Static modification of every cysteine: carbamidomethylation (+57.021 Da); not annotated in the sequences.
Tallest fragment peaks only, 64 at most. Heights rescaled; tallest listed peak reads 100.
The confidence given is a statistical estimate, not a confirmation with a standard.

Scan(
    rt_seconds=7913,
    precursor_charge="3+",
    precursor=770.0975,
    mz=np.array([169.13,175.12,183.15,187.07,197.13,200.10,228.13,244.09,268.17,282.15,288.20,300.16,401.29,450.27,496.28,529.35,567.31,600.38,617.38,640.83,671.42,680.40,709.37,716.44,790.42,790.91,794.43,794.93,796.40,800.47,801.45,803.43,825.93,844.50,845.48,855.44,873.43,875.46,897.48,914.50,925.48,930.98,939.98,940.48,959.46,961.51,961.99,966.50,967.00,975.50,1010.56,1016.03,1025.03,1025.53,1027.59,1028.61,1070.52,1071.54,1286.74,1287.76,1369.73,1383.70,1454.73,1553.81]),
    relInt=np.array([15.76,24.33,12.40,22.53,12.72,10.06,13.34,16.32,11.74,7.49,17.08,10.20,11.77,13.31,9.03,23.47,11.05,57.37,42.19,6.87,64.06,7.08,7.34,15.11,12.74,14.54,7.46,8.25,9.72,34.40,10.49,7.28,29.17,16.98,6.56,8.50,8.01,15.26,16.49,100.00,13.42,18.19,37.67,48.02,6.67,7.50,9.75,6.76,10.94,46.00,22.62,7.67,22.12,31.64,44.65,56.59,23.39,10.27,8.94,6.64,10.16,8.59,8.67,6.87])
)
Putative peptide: WIQGLQETNPILAQVPVVFR (confidence 0.90)
Cleavages seen: 6 of 19
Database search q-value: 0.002
Protein's organism: Cricetulus griseus
Labelled peaks: 175.12 -> y1, 617.38 -> y5, 709.37 -> b6-NH3, 716.44 -> y6, 844.50 -> y7, 855.44 -> b7, 1070.52 -> b9
Likely also present: EGLPVALDKHILGFDTGDAVLNEAAQILR (4+, m/z 769.67): 187.07 -> b2, 288.20 -> y2, 401.29 -> y3, 567.31 -> b6, 600.38 -> y5, 671.42 -> y6, 914.50 -> y8, 1027.59 -> y9, 1286.74 -> b12

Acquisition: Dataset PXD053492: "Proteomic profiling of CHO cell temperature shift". This one is from Cricetulus griseus. Conditions of this sample: strain: CHO-K1 (monoclonal antibody producing); material: cells; medium: SFM-II; treatment: 37 °C (no shift). Enzyme used for proteolysis: trypsin. For these measurements the instrument was Orbitrap Eclipse and fragmentation was done by HCD.